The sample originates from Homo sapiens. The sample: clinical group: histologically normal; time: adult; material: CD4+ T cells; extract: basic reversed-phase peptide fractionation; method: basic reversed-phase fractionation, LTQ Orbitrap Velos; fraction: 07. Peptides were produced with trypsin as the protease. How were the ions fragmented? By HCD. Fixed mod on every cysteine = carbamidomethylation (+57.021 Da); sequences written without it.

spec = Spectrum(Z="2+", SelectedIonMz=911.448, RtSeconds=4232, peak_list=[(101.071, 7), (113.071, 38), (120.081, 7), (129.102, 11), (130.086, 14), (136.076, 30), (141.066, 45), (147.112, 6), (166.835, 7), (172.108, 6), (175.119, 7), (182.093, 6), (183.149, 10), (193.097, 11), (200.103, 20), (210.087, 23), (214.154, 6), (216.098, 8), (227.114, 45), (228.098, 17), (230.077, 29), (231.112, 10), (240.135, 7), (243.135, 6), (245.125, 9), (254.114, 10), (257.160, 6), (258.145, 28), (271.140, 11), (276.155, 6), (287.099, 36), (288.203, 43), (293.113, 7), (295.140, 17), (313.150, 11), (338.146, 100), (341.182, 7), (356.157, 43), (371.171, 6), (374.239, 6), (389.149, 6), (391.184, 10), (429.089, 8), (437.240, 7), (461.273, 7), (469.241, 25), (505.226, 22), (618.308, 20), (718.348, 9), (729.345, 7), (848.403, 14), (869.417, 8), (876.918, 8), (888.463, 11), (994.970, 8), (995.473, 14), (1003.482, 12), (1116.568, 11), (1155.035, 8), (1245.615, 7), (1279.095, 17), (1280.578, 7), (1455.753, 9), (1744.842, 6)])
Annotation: 101.07 (imm Q) | 113.07 (a1) | 120.08 (imm F) | 129.10 (y1-H2O) | 130.09 (y1-NH3) | 141.07 (b1) | 147.11 (y1) | 200.10 (a2) | 210.09 (b2-H2O) | 216.10 (internal SQ) | 228.10 (b2) | 230.08 (internal ND) | 243.14 (internal EL) | 258.15 (y2-H2O) | 276.16 (y2) | 338.15 (b3-H2O) | 356.16 (b3) | 391.18 (y3) | 469.24 (b4) | 505.23 (y4) | 618.31 (y5) | 729.35 (y6-H2O) | 848.40 (y7) | 995.47 (y8)
Proposed peptides:
1. (carb)-PSQITGTVFTELNDEK, probability 0.99
Mods: carbamylation on the N-terminus; Molecular formula: C78H124N20O30; Calculated mass: 1820.8792 Da